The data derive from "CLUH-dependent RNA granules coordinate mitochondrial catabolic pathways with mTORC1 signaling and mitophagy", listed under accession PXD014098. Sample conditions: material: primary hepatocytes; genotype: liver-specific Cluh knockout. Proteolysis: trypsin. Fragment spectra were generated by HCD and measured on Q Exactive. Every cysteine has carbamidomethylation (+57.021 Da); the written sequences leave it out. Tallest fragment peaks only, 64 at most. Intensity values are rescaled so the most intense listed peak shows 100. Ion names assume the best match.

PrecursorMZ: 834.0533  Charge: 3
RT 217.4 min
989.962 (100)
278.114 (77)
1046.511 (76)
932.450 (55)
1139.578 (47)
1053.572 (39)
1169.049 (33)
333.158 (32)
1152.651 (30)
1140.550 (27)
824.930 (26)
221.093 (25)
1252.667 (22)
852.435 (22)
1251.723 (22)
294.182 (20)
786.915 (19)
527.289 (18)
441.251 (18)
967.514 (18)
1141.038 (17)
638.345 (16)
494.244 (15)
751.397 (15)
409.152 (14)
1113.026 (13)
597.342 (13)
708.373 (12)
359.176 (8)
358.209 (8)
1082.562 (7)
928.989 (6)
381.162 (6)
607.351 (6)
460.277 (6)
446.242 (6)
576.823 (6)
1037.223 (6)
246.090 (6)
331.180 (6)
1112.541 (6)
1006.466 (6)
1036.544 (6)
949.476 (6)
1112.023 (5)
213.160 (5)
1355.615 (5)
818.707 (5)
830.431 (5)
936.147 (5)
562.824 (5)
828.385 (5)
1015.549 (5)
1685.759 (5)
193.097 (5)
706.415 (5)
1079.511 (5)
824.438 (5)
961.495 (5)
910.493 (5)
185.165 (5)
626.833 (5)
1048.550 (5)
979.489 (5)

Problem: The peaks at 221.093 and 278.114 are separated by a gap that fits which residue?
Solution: Observed difference: 57.021. Matching residue: glycine (G). Residue mass: 57.021.

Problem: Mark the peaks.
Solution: 294.182 y2, 441.251 y3, 597.342 y5, 751.397 y13^2+, 786.915 y14^2+, 852.435 y15^2+, 932.450 y16^2+, 989.962 y17^2+, 1046.511 y18^2+, 1112.023 y19^2+, 1169.049 y21^2+, 221.093 b2, 278.114 b3, 409.152 b4, 193.097 a2, 381.162 a4, 828.385 precursor-NH3^3+, 246.090 int(GGM), 359.176 int(GGML)

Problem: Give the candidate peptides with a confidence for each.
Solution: YGGMLDCMASSFRQEGIGVFFK (confident)

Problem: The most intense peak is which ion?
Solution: The signal at m/z 989.962 is annotated y17^2+: the last 17 residues (DCMASSFRQEGIGVFFK), charge 2+.

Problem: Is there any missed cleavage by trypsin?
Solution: Yes, 1; the enzyme did not cut after R13.